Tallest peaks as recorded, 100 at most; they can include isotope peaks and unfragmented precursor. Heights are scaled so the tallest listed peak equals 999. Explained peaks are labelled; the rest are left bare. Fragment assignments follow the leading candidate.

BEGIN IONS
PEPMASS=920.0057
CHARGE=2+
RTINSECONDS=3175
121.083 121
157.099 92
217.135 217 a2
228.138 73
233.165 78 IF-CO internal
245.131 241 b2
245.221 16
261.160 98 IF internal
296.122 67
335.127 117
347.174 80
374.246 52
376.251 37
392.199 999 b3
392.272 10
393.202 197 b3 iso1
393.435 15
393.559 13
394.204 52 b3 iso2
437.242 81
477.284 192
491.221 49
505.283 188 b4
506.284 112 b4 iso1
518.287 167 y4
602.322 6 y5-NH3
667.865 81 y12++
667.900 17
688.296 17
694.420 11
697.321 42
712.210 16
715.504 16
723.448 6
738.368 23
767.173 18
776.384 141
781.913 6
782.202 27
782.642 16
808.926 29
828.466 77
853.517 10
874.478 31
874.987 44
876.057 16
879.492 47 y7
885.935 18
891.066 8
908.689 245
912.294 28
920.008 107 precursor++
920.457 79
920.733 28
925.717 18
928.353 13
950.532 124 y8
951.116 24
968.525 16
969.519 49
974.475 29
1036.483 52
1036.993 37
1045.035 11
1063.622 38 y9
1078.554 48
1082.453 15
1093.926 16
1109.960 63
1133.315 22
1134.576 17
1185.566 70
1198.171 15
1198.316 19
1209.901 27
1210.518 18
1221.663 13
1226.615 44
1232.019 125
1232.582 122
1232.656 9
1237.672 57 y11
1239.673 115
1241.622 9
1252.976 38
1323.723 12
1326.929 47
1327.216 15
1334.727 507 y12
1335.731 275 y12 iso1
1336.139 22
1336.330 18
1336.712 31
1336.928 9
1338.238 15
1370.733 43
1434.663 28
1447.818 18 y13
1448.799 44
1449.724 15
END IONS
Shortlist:
1) MIFIPSSIAFLTTLER: 99%
PTMs: none
Chemical formula: C86H139N19O23S
Theoretical neutral mass: 1838.0012 Da
Mass error: -2.4 ppm
Share of listed intensity explained: 52%
Bond coverage: 8 of 15
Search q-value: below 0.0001
Protein match: Estradiol 17-beta-dehydrogenase 11 (HSD17B11, Q8NBQ5)
Location: 256-271
Organism: Homo sapiens
Measured neutral mass: 1837.997 Da

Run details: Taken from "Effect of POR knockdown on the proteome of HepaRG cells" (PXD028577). The sample comes from Homo sapiens. Digestion: trypsin. Data were collected on 6550 iFunnel Q-TOF LC/MS.